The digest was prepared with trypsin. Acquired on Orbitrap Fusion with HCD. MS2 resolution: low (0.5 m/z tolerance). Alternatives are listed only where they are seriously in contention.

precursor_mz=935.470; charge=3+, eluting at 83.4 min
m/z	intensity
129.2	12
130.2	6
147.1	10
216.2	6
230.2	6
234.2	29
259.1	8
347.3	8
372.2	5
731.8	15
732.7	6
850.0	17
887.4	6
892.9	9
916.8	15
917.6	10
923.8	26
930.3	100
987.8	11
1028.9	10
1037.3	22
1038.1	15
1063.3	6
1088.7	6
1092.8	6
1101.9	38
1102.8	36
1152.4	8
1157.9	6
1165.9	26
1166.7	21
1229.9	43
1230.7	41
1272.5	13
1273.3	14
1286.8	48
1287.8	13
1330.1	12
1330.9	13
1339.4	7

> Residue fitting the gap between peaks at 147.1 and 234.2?
Taking the difference yields 87.1, in agreement with serine (S), residue mass 87.0.

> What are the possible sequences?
{"EELIQNMDRVDREITMVEQQISK": "near certain, 99%"}

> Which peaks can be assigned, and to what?
mz,ion
129.2,y1-H2O
147.1,y1
216.2,y2-H2O
234.2,y2
259.1,b2
347.3,y3
372.2,b3
731.8,y12^2 or y18^3
892.9,y22^3
916.8,y15^2
987.8,b16^2
1037.3,b17^2
1063.3,y9
1092.8,b18-H2O^2
1101.9,b18^2
1165.9,b19^2
1229.9,b20^2

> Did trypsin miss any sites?
Missed after R9 and R12; count 2.

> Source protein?
Nuclear receptor corepressor 2 (Ncor2, Q9WU42), residues 170 to 192.

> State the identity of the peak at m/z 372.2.
The ion at m/z 372.2 is b3, corresponding to the first 3 residues (EEL), charge 1+.

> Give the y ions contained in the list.
y1, y2, y3, y9, y15 and y22.